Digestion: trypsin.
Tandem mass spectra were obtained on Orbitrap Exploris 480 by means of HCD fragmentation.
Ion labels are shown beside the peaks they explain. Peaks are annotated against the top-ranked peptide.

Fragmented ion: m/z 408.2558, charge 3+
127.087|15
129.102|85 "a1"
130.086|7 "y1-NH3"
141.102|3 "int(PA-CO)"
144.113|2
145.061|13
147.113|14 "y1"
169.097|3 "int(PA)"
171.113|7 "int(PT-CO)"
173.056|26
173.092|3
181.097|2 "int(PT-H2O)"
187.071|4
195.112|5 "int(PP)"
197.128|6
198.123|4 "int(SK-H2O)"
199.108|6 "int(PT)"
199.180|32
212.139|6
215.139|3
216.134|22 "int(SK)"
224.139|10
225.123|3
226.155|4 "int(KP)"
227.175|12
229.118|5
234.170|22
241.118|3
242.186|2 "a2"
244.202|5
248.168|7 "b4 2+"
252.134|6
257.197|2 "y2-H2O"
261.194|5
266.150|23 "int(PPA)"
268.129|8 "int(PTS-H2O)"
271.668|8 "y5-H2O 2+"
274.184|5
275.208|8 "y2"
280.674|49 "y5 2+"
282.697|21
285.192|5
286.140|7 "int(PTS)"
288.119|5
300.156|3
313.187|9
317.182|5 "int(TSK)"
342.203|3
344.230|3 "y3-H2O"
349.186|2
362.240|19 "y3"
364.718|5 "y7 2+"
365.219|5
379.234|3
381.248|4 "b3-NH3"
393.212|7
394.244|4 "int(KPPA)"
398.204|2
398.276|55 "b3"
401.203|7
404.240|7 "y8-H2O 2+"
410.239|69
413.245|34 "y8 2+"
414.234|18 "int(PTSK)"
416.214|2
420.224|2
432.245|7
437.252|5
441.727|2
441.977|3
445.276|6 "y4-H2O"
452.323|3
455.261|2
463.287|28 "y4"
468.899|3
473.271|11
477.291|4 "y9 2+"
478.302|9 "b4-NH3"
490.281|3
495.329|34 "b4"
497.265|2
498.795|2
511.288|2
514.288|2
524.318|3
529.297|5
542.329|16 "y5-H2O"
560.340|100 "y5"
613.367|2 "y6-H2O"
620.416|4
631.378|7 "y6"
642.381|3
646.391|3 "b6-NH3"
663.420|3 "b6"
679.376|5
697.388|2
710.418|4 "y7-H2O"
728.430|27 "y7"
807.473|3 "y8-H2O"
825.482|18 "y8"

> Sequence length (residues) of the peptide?
11 amino acid residues.

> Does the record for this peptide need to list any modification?
Yes, modified as follows: carbamylation on the N-terminus.

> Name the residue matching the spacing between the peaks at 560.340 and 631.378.
The gap amounts to 71.038; the matching residue is alanine (A) at residue mass 71.037.

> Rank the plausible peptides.
1. [Carbamyl]-LIKPPAPTSKK - 0.90

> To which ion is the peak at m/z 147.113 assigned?
Ion: y1. m/z: 147.113. Corresponds to the last residue (K), charge 1+.

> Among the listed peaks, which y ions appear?
y1, y2, y3, y4, y5, y6, y7, y8 and y9.

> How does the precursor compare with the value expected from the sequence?
m/z (calc) = 408.2554; error = +0.9 ppm.